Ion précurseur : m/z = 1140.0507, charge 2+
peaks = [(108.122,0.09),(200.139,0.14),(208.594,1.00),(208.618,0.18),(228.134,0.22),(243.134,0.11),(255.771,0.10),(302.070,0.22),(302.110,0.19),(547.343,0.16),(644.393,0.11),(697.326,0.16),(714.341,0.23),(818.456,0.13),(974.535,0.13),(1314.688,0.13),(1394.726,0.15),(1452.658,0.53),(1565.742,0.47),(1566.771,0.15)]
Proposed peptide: NLNESGVIEDC[Carbamidomethyl]VMN[Deamidated]GVSSLLK (very likely)
PTMs: carbamidomethylation on C11 and deamidation on N14
Molecular formula: C94H159N25O36S2
Error: +2.1 ppm
Matched intensity: 43%
Cleavages seen: 5 of 20
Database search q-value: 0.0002
Precursor neutral mass: 2278.087 Da
Fragment annotation: y5 547.34, y8 +N[Deamidated]GV 818.46, y13 1452.66, y14 +I 1565.74, b2 +NL 228.13, b7 714.34, a2 200.14, int(IE) 243.13

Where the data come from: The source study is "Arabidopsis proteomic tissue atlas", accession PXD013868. The analysed material came from Arabidopsis thaliana. Sample details: strain: Columbia-0; genotype: wild type. The sample was digested using trypsin. Precursors were fragmented using HCD; instrument: Q Exactive HF.